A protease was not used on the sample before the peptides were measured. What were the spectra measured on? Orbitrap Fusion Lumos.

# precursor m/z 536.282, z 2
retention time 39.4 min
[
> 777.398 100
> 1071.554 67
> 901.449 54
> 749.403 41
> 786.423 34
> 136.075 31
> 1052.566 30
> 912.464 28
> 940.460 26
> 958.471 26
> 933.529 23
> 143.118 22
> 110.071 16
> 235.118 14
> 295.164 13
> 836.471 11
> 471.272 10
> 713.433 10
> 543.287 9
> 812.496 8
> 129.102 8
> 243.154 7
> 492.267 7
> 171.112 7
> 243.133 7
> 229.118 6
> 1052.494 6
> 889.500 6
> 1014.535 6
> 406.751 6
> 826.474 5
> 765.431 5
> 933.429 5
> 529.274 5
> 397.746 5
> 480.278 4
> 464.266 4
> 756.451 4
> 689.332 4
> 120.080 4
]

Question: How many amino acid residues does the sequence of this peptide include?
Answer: Its length is 9 residues.

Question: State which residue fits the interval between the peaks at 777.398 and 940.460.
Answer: Measured gap 163.062 versus residue mass 163.063: a match to tyrosine (Y).

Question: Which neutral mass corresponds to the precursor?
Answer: With 1.00728 as the proton mass, (m/z − 1.00728) × 2 = 1070.549 Da.

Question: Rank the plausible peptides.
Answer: GLDTRPHYI
Match confidence: confident
Lower-ranked matches: none

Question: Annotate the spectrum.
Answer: 777.398 (b7) | 1071.554 (precursor) | 901.449 (y7) | 749.403 (a7) | 786.423 (y6) | 136.075 (immonium Y) | 912.464 (a8) | 940.460 (b8) | 143.118 (a2) | 110.071 (immonium H) | 235.118 (int(PH)) | 295.164 (y2) | 543.287 (b5) | 492.267 (int(TRPH)) | 171.112 (b2) | 229.118 (int(LD)) | 1014.535 (y8) | 529.274 (y4)

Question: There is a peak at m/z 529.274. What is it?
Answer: m/z 529.274 corresponds to y4, i.e. the last 4 residues (PHYI), charge 1+.

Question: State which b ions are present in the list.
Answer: b2, b5, b7 and b8.